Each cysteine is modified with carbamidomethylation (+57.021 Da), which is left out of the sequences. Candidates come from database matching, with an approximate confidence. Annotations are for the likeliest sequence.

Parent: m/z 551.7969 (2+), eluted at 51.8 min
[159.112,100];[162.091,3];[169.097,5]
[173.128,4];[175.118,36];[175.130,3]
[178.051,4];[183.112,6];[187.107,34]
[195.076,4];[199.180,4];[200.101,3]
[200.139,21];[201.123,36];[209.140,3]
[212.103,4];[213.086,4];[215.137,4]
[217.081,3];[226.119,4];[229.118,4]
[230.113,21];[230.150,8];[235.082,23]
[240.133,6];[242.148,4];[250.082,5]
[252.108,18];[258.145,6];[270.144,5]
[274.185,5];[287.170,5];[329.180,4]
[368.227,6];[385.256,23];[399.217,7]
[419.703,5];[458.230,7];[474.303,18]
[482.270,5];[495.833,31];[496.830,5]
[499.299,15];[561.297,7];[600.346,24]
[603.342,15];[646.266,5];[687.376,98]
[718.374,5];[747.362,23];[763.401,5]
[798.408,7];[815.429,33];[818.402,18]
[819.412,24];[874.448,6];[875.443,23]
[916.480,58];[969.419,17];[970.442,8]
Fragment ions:
a2	159.11
b2-H2O	169.10
internal VT-CO	173.13
y1	175.12
internal VT-H2O	183.11
b2	187.11
internal VT	201.12
internal NP	212.10
internal TQ	230.11
b3-H2O	270.14
internal VTQ	329.18
y3-NH3	368.23
y3	385.26
y7-H2O^2+	399.22
y4-NH3	482.27
y4	499.30
y5	600.35
y6	687.38
y7-NH3	798.41
y7	815.43
y8	916.48
First choice: SVTQSTNPLR
Assignment confidence: high
PTMs: none; Elemental formula: C45H79N15O17; Error: +1.3 ppm; Intensity explained: 59%; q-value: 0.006; Residues whose order the peaks leave open: S1-V2, P8-L9

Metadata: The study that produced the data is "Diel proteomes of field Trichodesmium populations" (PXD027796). The protease here was trypsin. What were the spectra measured on? Q Exactive HF.